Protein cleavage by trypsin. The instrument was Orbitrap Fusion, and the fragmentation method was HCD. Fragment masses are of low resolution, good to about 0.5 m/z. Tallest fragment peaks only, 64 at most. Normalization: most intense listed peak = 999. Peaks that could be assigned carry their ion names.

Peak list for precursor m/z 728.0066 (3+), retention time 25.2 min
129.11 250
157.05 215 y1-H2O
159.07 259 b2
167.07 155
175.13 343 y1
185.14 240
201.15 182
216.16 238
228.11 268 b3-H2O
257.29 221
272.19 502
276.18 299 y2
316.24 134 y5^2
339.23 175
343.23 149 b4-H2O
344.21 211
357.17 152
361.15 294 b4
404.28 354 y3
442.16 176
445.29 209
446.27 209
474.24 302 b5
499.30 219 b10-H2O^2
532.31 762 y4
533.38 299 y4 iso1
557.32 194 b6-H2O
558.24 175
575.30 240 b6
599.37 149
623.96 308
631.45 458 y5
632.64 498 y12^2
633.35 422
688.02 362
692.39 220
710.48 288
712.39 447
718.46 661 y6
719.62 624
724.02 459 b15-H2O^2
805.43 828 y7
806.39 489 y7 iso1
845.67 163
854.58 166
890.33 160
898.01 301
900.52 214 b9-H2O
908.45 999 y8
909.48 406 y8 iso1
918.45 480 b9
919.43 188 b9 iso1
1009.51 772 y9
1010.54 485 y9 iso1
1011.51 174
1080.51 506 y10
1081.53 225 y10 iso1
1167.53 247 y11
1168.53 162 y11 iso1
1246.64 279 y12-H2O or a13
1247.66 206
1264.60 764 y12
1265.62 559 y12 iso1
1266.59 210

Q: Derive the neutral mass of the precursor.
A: Using (m/z − 1.00728) × 3, the mass is 2180.998 Da.

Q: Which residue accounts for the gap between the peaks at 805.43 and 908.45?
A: It works out to 103.02, which fits cysteine (C) (residue mass 103.01).

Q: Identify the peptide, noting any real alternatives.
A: ASSDLTSQQPSATCSSVQQTR (confidence 99%)